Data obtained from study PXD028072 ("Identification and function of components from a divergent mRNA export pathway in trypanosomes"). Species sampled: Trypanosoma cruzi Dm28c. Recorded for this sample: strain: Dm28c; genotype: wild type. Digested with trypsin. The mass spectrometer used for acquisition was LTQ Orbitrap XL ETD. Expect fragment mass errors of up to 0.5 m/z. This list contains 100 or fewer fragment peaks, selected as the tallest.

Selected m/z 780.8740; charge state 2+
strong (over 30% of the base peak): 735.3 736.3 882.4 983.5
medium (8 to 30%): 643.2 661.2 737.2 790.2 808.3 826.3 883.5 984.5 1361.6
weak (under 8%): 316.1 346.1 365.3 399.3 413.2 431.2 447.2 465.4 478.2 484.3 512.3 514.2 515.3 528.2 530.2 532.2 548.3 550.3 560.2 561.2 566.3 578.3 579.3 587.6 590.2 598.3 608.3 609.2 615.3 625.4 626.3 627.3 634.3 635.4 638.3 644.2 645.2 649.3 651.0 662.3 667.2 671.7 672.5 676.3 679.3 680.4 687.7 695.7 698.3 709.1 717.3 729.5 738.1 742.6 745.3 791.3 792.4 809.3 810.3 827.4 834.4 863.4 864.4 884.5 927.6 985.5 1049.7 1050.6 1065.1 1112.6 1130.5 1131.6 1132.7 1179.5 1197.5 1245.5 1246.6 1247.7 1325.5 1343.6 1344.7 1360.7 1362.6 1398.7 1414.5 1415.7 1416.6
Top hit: SIDDFTFPC[+57.0215]LFAK
Conf.: 99%
Mods: carbamidomethylation on C9; Theoretical neutral mass: 1559.7330 Da; Precursor error: +0.3 ppm; Intensity explained: 63%; Bond coverage: 9 of 12; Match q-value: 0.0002; Protein: propanoyl-CoA C-acyltransferase (TCDM_08701, V5ARP0); Residues: 172-184; Taxon: Trypanosoma cruzi; Measured neutral mass: 1559.733 Da; Order not fixed by the main ion series: S1-I2, C9-L10, F11-A12
Annotated peaks: y3 at 365.3, b4-H2O at 413.2, b4 at 431.2, b5-H2O at 560.2, b5 at 578.3, b5 iso1 at 579.3, y5 at 638.3, b6-H2O at 661.2, b6-H2O iso1 at 662.3, b6 at 679.3, b6 iso1 at 680.4, y6-H2O at 717.3, y6 at 735.3, y6 iso1 at 736.3, b7-H2O at 808.3, b7-H2O iso1 at 809.3, b7 at 826.3, b7 iso1 at 827.4, y7 at 882.4, y7 iso1 at 883.5, y8 at 983.5, y8 iso1 at 984.5, y9 at 1130.5, y9 iso1 at 1131.6, y10 at 1245.5, y10 iso1 at 1246.6, b11-H2O at 1325.5, y11 at 1360.7, b12 at 1414.5, b12 iso1 at 1415.7